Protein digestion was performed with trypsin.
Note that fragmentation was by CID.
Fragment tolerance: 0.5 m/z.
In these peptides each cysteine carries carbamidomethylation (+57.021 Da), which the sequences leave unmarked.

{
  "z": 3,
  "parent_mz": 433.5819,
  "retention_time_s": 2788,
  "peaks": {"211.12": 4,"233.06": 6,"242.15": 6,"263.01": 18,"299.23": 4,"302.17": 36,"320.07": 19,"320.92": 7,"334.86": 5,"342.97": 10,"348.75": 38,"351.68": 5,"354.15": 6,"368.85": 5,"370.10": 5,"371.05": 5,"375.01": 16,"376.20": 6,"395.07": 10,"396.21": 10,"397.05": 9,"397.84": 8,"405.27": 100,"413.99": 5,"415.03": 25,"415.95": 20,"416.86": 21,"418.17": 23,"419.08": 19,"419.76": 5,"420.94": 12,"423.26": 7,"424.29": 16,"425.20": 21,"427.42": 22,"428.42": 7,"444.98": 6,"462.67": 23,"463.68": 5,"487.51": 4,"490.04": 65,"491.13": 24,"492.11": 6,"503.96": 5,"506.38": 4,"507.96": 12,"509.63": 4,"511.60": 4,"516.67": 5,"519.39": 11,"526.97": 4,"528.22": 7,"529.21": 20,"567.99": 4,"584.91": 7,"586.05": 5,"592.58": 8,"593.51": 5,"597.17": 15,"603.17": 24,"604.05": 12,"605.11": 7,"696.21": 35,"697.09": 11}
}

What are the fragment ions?
242.15 [b2], 302.17 [y5^2+], 348.75 [b6^2+], 351.68 [y6^2+], 375.01 [y3], 396.21 [b7-18^2+], 405.27 [b7^2+], 427.42 [parent-18^3+], 462.67 [b8^2+], 490.04 [y4], 491.13 [y4 isotope], 529.21 [y9^2+], 597.17 [b5], 603.17 [y5], 604.05 [y5 isotope], 696.21 [b6], 697.09 [b6 isotope]

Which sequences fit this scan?
KIPEEVLDSIR (confidence 99%)

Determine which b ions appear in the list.
b2, b5, b6, b7 and b8.